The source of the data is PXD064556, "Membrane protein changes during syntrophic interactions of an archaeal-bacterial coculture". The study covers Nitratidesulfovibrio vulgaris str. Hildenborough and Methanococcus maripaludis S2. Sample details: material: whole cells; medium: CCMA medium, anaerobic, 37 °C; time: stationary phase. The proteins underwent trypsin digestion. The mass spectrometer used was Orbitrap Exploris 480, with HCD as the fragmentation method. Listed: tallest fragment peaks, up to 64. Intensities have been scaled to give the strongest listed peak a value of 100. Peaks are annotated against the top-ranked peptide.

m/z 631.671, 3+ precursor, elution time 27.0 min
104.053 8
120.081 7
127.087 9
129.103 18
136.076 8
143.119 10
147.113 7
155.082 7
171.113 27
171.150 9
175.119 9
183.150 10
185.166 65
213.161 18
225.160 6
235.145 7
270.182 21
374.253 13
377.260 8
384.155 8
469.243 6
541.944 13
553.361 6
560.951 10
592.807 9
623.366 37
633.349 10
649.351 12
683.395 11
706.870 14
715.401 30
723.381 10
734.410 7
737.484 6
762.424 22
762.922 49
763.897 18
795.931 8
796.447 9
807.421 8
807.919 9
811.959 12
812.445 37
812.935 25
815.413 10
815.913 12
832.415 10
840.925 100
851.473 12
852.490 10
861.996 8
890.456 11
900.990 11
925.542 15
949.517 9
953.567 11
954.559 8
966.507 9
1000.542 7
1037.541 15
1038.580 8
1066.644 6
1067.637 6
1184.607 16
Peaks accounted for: 175.119 (y(1) +R); 374.253 (y(3) +KA); 723.381 (y(6) +SFD); 851.473 (y(7) +K); 966.507 (y(8) +D); 1037.541 (y(9) +A); 1184.607 (y(10) +F); 592.807 (y(10)++); 649.351 (y(11)++ +L); 706.870 (y(12)++ +D); 541.944 (y(14)+++ +PN); 840.925 (y(15)++ +G); 560.951 (y(15)+++); 890.456 (y(16)++ +V); 213.161 (b(2) +LV); 270.182 (b(3) +G); 832.415 (y(15)-NH3++); 815.413 (b(15)-H2O++); 815.913 (b(15)-NH3++); 185.166 (a(2)); 127.087 (GP-CO internal); 155.082 (GP internal); 384.155 (GPND internal); 120.081 (imm F)
Interpretation: LVGPNDLFADKSFDKAR [confident]
Modified residues: none; Monoisotopic mass: 1891.9792 Da; Share of listed intensity explained: 44%; Backbone bonds with an ion: 12 of 16; Protein: Fructose-1,6-bisphosphate aldolase/phosphatase (fbp, Q6M0F4); Protein's organism: Methanococcus maripaludis; Measured neutral mass: 1891.991 Da